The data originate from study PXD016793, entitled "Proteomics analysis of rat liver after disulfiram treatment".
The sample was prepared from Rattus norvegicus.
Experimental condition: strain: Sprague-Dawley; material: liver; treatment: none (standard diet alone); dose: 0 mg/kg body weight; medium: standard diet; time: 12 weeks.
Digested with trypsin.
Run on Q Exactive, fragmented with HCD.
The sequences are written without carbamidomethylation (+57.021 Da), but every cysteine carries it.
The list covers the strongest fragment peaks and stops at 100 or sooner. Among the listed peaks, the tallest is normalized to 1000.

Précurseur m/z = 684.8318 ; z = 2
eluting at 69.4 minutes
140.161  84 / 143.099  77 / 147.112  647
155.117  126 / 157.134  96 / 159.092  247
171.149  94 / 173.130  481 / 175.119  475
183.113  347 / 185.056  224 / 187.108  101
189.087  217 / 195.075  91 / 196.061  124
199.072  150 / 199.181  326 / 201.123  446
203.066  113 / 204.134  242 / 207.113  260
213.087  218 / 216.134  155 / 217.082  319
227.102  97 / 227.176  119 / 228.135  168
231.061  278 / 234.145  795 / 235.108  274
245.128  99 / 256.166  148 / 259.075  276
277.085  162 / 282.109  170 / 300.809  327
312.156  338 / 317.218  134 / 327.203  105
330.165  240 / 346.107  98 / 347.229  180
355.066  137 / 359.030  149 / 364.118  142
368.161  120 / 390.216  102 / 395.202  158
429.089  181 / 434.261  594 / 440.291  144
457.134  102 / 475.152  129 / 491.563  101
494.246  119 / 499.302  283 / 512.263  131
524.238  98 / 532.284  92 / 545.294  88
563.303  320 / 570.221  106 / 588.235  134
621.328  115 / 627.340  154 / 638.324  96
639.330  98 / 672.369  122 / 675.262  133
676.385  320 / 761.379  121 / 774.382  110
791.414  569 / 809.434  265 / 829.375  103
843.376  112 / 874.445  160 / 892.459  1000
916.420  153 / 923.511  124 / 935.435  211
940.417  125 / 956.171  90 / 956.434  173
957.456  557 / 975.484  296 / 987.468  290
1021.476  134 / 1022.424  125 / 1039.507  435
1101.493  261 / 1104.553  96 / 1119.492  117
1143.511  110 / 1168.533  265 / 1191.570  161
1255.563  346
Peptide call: LSEM(+15.99)TDLESISK 99%
Modified residues: oxidation on M4 | Mass error: +0.0 ppm | Intensity explained: 42% | Bonds covered: 11 of 11 | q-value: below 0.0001 | Protein match: ATP-binding cassette, subfamily A (ABC1), member 8a (Abca8a, D3ZCF8) | Position in protein: 553-564 | Taxon: Rattus norvegicus
Explained peaks: y1 = 147.112, y2 = 234.145, y3 = 347.229, y4 = 434.261, y5 = 563.303, y6 = 676.385, y7 = 791.414, y8 = 892.459, y9 = 1039.507, y10 = 1168.533, y11 = 1255.563, b2 = 201.123, b3 = 330.165, b9 = 1022.424, y2-H2O = 216.134, y5-H2O = 545.294, y7-NH3 = 774.382, y8-H2O = 874.445, y9-H2O = 1021.476, y11-CH4SO = 1191.570, b2-H2O = 183.113, b3-H2O = 312.156, b6-H2O = 675.262, a2 = 173.130, internal-SEM(+15.99)-H2O = 346.107, internal-SEM(+15.99) = 364.118